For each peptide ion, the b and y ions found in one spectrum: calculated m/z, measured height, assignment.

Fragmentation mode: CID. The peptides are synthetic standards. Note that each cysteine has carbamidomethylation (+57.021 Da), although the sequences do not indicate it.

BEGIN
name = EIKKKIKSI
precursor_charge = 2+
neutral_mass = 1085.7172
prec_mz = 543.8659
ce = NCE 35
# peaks
    219.134 | 15 (y2+)
    243.134 | 4 (b2+)
    250.166 | 1 (b4++)
    314.213 | 3 (b5++)
    347.229 | 19 (y3+)
    371.229 | 11 (b3+)
    422.803 | 28 (y7++)
    434.803 | 55 (b7++)
    460.313 | 58 (y4+)
    478.319 | 100 (b8++)
    479.345 | 60 (y8++)
    499.324 | 25 (b4+)
    588.408 | 19 (y5+)
    627.419 | 9 (b5+)
    716.503 | 27 (y6+)
    740.503 | 11 (b6+)
    844.598 | 10 (y7+)
    868.598 | 10 (b7+)
    955.630 | 6 (b8+)
    957.682 | 2 (y8+)
END

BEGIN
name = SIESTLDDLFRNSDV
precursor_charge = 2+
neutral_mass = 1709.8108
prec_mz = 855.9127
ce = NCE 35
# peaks
    320.145 | 3 (y3+)
    330.166 | 6 (b3+)
    417.198 | 7 (b4+)
    434.188 | 9 (y4+)
    483.238 | 2 (y8++)
    518.246 | 3 (b5+)
    590.289 | 64 (y5+)
    597.293 | 2 (y10++)
    631.330 | 9 (b6+)
    639.322 | 8 (b11++)
    691.333 | 3 (y12++)
    696.344 | 14 (b12++)
    737.358 | 42 (y6+)
    739.860 | 35 (b13++)
    746.357 | 15 (b7+)
    755.855 | 17 (y13++)
    797.373 | 100 (b14++)
    812.397 | 6 (y14++)
    850.442 | 1 (y7+)
    861.384 | 3 (b8+)
    965.469 | 18 (y8+)
    974.468 | 17 (b9+)
    1080.496 | 42 (y9+)
    1121.536 | 26 (b10+)
    1193.580 | 19 (y10+)
    1277.637 | 48 (b11+)
    1294.627 | 7 (y11+)
    1381.659 | 12 (y12+)
    1391.680 | 10 (b12+)
    1478.712 | 6 (b13+)
    1510.702 | 3 (y13+)
    1593.739 | 1 (b14+)
END

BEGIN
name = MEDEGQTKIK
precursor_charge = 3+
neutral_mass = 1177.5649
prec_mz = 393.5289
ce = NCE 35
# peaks
    130.602 | 1 (y2++)
    147.113 | 2 (y1+)
    194.650 | 1 (y3++)
    245.173 | 3 (y4++)
    260.197 | 2 (y2+)
    261.090 | 14 (b2+)
    309.203 | 1 (y5++)
    337.713 | 10 (y6++)
    376.117 | 6 (b3+)
    388.292 | 1 (y3+)
    402.235 | 12 (y7++)
    459.748 | 100 (y8++)
    460.195 | 100 (b8++)
    489.340 | 7 (y4+)
    505.160 | 2 (b4+)
    516.737 | 2 (b9++)
    524.269 | 67 (y9++)
    562.181 | 1 (b5+)
    617.398 | 1 (y5+)
    674.420 | 3 (y6+)
    690.240 | 1 (b6+)
    791.288 | 1 (b7+)
    803.462 | 1 (y7+)
    918.489 | 1 (y8+)
    919.383 | 1 (b8+)
    1032.467 | 1 (b9+)
END

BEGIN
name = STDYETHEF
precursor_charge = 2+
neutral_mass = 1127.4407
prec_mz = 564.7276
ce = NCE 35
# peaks
    166.086 | 3 (y1+)
    189.087 | 17 (b2+)
    267.121 | 1 (y4++)
    295.129 | 2 (y2+)
    304.114 | 17 (b3+)
    432.188 | 17 (y3+)
    467.177 | 12 (b4+)
    470.688 | 7 (y7++)
    482.188 | 10 (b8++)
    521.212 | 11 (y8++)
    533.235 | 47 (y4+)
    596.220 | 14 (b5+)
    662.278 | 35 (y5+)
    697.268 | 5 (b6+)
    825.341 | 42 (y6+)
    834.326 | 6 (b7+)
    940.368 | 100 (y7+)
    963.369 | 13 (b8+)
    1041.416 | 1 (y8+)
END

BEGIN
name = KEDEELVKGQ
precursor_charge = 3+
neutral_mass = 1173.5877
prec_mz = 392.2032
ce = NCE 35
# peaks
    147.076 | 3 (y1+)
    187.090 | 1 (b3++)
    204.098 | 2 (y2+)
    216.134 | 14 (y4++)
    251.611 | 1 (b4++)
    258.145 | 1 (b2+)
    272.676 | 29 (y5++)
    316.132 | 14 (b5++)
    332.193 | 20 (y3+)
    337.198 | 3 (y6++)
    372.674 | 33 (b6++)
    373.172 | 17 (b3+)
    401.719 | 1 (y7++)
    422.208 | 13 (b7++)
    431.261 | 100 (y4+)
    459.232 | 2 (y8++)
    486.256 | 4 (b8++)
    502.214 | 11 (b4+)
    514.767 | 12 (b9++)
    523.754 | 8 (y9++)
    544.345 | 23 (y5+)
    631.257 | 61 (b5+)
    673.388 | 1 (y6+)
    744.341 | 11 (b6+)
    843.409 | 2 (b7+)
END

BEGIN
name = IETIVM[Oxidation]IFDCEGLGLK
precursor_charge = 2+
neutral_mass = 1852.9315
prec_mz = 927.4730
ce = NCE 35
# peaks
    317.218 | 11 (y3+)
    344.182 | 5 (b3+)
    430.302 | 4 (y4+)
    446.216 | 1 (y8++)
    457.266 | 4 (b4+)
    487.324 | 13 (y5+)
    556.334 | 11 (b5+)
    576.292 | 1 (y10++)
    616.366 | 8 (y6+)
    649.810 | 2 (y11++)
    699.344 | 11 (y12++)
    703.370 | 17 (b6+)
    755.886 | 4 (y13++)
    776.397 | 21 (y7+)
    806.410 | 28 (y14++)
    816.454 | 27 (b7+)
    870.931 | 2 (y15++)
    891.424 | 59 (y8+)
    963.522 | 13 (b8+)
    1038.492 | 100 (y9+)
    1078.549 | 12 (b9+)
    1151.577 | 46 (y10+)
    1238.580 | 3 (b10+)
    1298.612 | 80 (y11+)
    1367.622 | 9 (b11+)
    1397.680 | 49 (y12+)
    1424.644 | 5 (b12+)
    1510.764 | 7 (y13+)
    1537.728 | 20 (b13+)
    1594.749 | 4 (b14+)
    1611.812 | 6 (y14+)
    1707.833 | 14 (b15+)
    1740.855 | 1 (y15+)
END

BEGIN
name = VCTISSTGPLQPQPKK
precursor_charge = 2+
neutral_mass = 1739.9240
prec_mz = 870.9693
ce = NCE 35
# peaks
    260.106 | 2 (b2+)
    275.208 | 1 (y2+)
    361.154 | 8 (b3+)
    372.261 | 34 (y3+)
    468.287 | 1 (y8++)
    474.238 | 5 (b4+)
    500.319 | 2 (y4+)
    547.322 | 2 (y10++)
    561.270 | 3 (b5+)
    590.838 | 3 (y11++)
    597.372 | 100 (y5+)
    634.354 | 7 (y12++)
    648.302 | 3 (b6+)
    690.896 | 10 (y13++)
    725.430 | 8 (y6+)
    741.420 | 37 (y14++)
    749.350 | 3 (b7+)
    797.917 | 5 (b15++)
    806.371 | 7 (b8+)
    821.435 | 19 (y15++)
    838.515 | 9 (y7+)
    903.424 | 1 (b9+)
    935.567 | 51 (y8+)
    992.589 | 79 (y9+)
    1016.508 | 5 (b10+)
    1093.636 | 40 (y10+)
    1144.567 | 26 (b11+)
    1180.668 | 42 (y11+)
    1241.620 | 1 (b12+)
    1267.700 | 80 (y12+)
    1369.678 | 15 (b13+)
    1380.785 | 10 (y13+)
    1466.731 | 1 (b14+)
    1481.832 | 19 (y14+)
    1594.826 | 2 (b15+)
    1641.863 | 1 (y15+)
END

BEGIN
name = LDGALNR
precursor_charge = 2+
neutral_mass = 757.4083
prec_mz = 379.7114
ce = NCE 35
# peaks
    175.119 | 100 (y1+)
    229.118 | 19 (b2+)
    237.145 | 1 (y4++)
    286.140 | 5 (b3+)
    289.162 | 24 (y2+)
    323.169 | 9 (y6++)
    357.177 | 27 (b4+)
    402.246 | 59 (y3+)
    470.261 | 4 (b5+)
    473.283 | 24 (y4+)
    530.305 | 31 (y5+)
    584.304 | 65 (b6+)
    645.331 | 72 (y6+)
END

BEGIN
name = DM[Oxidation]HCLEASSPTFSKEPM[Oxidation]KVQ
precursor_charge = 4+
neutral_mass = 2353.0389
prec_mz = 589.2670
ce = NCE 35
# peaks
    246.145 | 1 (y2+)
    261.141 | 1 (y4++)
    263.070 | 1 (b2+)
    280.583 | 1 (b4++)
    292.493 | 1 (y7+++)
    309.668 | 1 (y5++)
    321.504 | 1 (y8+++)
    337.125 | 1 (b5++)
    370.527 | 1 (y9+++)
    374.189 | 1 (y6++)
    374.240 | 1 (y3+)
    400.129 | 1 (b3+)
    401.647 | 4 (b6++)
    404.209 | 1 (y10+++)
    437.165 | 67 (b7++)
    465.571 | 12 (y12+++)
    480.681 | 8 (b8++)
    481.752 | 4 (y8++)
    494.582 | 2 (y13+++)
    518.261 | 2 (y14+++)
    521.275 | 1 (y4+)
    524.197 | 20 (b9++)
    536.566 | 1 (b14+++)
    555.287 | 5 (y9++)
    560.159 | 3 (b4+)
    561.275 | 2 (y15+++)
    572.724 | 2 (b10++)
    579.580 | 1 (b15+++)
    598.970 | 1 (y16+++)
    605.810 | 6 (y10++)
    611.931 | 1 (b16+++)
    618.328 | 1 (y5+)
    623.247 | 2 (b11++)
    654.337 | 100 (y11++)
    660.943 | 1 (b17+++)
    673.243 | 2 (b5+)
    696.782 | 1 (b12++)
    697.853 | 12 (y12++)
    697.999 | 12 (y18+++)
    736.664 | 3 (b19+++)
    740.298 | 1 (b13++)
    741.369 | 10 (y13++)
    747.371 | 1 (y6+)
    776.887 | 11 (y14++)
    802.286 | 4 (b6+)
    804.345 | 1 (b14++)
    841.409 | 3 (y15++)
    868.866 | 1 (b15++)
    873.323 | 3 (b7+)
    875.466 | 1 (y7+)
    897.951 | 1 (y16++)
    917.393 | 1 (b16++)
    960.355 | 3 (b8+)
    962.498 | 1 (y8+)
    1047.387 | 6 (b9+)
    1104.492 | 1 (b19++)
    1144.440 | 1 (b10+)
    1245.487 | 1 (b11+)
END

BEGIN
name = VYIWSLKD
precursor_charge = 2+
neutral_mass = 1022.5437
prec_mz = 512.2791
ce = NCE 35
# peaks
    231.632 | 1 (y4++)
    262.140 | 6 (y2+)
    263.139 | 49 (b2+)
    324.671 | 1 (y5++)
    375.224 | 4 (y3+)
    376.223 | 17 (b3+)
    381.213 | 5 (y6++)
    445.760 | 26 (b7++)
    462.256 | 17 (y4+)
    562.302 | 10 (b4+)
    648.335 | 52 (y5+)
    649.334 | 19 (b5+)
    761.419 | 100 (y6+)
    762.419 | 64 (b6+)
    890.513 | 12 (b7+)
    924.483 | 7 (y7+)
END

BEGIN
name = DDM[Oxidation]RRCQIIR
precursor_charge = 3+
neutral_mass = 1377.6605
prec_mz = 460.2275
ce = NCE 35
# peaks
    175.119 | 44 (y1+)
    201.147 | 6 (y3++)
    231.061 | 9 (b2+)
    265.176 | 3 (y4++)
    288.203 | 32 (y2+)
    345.653 | 24 (b5++)
    378.097 | 100 (b3+)
    423.242 | 24 (y6++)
    425.668 | 35 (b6++)
    489.698 | 16 (b7++)
    501.293 | 12 (y7++)
    529.346 | 23 (y4+)
    534.198 | 25 (b4+)
    546.240 | 56 (b8++)
    574.811 | 10 (y8++)
    602.782 | 84 (b9++)
    689.376 | 22 (y5+)
    690.299 | 11 (b5+)
    1091.472 | 1 (b8+)
END

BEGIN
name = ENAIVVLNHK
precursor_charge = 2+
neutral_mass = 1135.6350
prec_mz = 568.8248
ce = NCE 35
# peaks
    244.093 | 8 (b2+)
    284.172 | 5 (y2+)
    315.130 | 21 (b3+)
    355.221 | 1 (y6++)
    398.215 | 19 (y3+)
    411.763 | 10 (y7++)
    428.214 | 13 (b4+)
    447.282 | 14 (y8++)
    495.772 | 3 (b9++)
    504.303 | 11 (y9++)
    511.299 | 33 (y4+)
    527.282 | 11 (b5+)
    610.367 | 62 (y5+)
    626.351 | 5 (b6+)
    709.436 | 100 (y6+)
    739.435 | 4 (b7+)
    822.520 | 27 (y7+)
    853.478 | 1 (b8+)
    893.557 | 18 (y8+)
    990.537 | 13 (b9+)
    1007.600 | 2 (y9+)
END

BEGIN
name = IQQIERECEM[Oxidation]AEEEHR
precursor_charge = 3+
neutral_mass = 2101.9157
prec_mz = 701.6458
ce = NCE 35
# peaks
    221.114 | 1 (y3++)
    242.150 | 5 (b2+)
    312.178 | 5 (y2+)
    350.156 | 1 (y5++)
    370.208 | 3 (b3+)
    441.220 | 4 (y3+)
    449.243 | 1 (b7++)
    459.193 | 2 (y7++)
    483.293 | 2 (b4+)
    523.714 | 1 (y8++)
    529.258 | 1 (b8++)
    570.263 | 7 (y4+)
    593.780 | 4 (b9++)
    603.729 | 3 (y9++)
    612.335 | 1 (b5+)
    667.297 | 5 (b10++)
    746.301 | 8 (y11++)
    767.337 | 3 (b12++)
    768.436 | 2 (b6+)
    770.343 | 7 (y6+)
    810.823 | 16 (y12++)
    831.859 | 1 (b13++)
    867.365 | 30 (y13++)
    896.380 | 2 (b14++)
    897.479 | 3 (b7+)
    917.378 | 4 (y7+)
    931.394 | 100 (y14++)
    964.909 | 2 (b15++)
    995.423 | 4 (y15++)
    1046.421 | 1 (y8+)
    1057.510 | 2 (b8+)
    1186.552 | 2 (b9+)
    1206.451 | 1 (y9+)
    1333.588 | 1 (b10+)
    1335.494 | 1 (y10+)
    1404.625 | 1 (b11+)
    1533.667 | 1 (b12+)
    1662.710 | 1 (b13+)
    1791.752 | 1 (b14+)
END

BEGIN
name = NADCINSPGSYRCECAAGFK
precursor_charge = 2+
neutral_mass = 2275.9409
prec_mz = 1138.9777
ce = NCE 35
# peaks
    351.203 | 3 (y3+)
    422.240 | 6 (y4+)
    493.277 | 6 (y5+)
    574.229 | 6 (b5+)
    631.276 | 1 (y10++)
    653.308 | 8 (y6+)
    668.291 | 2 (b12++)
    674.792 | 2 (y11++)
    688.272 | 2 (b6+)
    703.303 | 1 (y12++)
    748.306 | 1 (b13++)
    751.829 | 3 (y13++)
    775.304 | 3 (b7+)
    782.350 | 4 (y7+)
    795.345 | 7 (y14++)
    852.367 | 10 (y15++)
    872.357 | 2 (b8+)
    928.361 | 3 (b16++)
    942.381 | 8 (y8+)
    963.880 | 6 (b17++)
    988.924 | 100 (y17++)
    992.391 | 10 (b18++)
    1016.410 | 5 (b10+)
    1046.438 | 14 (y18++)
    1065.925 | 6 (b19++)
    1081.956 | 13 (y19++)
    1098.482 | 17 (y9+)
    1261.545 | 6 (y10+)
    1335.575 | 5 (b12+)
    1348.577 | 4 (y11+)
    1405.599 | 7 (y12+)
    1495.605 | 4 (b13+)
    1502.651 | 46 (y13+)
    1589.683 | 21 (y14+)
    1624.648 | 8 (b14+)
    1703.726 | 13 (y15+)
    1816.811 | 2 (y16+)
    1855.716 | 5 (b16+)
    1976.841 | 1 (y17+)
    1983.774 | 2 (b18+)
END